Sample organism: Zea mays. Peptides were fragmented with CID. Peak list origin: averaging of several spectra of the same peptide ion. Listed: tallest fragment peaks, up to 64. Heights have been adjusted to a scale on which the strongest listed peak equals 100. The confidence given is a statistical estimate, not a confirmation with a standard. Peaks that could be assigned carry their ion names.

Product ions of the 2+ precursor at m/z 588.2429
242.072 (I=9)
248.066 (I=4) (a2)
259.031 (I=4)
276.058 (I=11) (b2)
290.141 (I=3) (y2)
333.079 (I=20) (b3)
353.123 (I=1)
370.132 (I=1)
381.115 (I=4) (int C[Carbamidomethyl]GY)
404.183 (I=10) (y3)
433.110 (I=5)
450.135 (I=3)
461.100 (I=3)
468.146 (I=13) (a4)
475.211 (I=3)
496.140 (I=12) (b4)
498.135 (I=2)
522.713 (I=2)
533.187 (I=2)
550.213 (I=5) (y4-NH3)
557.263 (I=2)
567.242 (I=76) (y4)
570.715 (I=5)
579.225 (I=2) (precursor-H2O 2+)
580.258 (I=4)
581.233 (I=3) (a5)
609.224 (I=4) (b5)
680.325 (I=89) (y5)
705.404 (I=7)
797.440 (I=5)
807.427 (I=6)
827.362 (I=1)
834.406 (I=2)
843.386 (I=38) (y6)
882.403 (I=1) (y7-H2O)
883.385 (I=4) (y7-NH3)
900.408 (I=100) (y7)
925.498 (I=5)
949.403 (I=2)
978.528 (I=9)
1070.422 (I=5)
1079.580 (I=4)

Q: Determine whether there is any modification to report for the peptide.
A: Yes. Modification entry: carbamidomethylation on C2.

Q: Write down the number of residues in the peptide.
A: The peptide is 9 residues long.

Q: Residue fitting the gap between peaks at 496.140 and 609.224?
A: Delta = 113.084; match: leucine or isoleucine (L/I) (residue mass 113.084).

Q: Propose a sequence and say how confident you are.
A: DC[Carbamidomethyl]GYIYNDR
Confidence: confident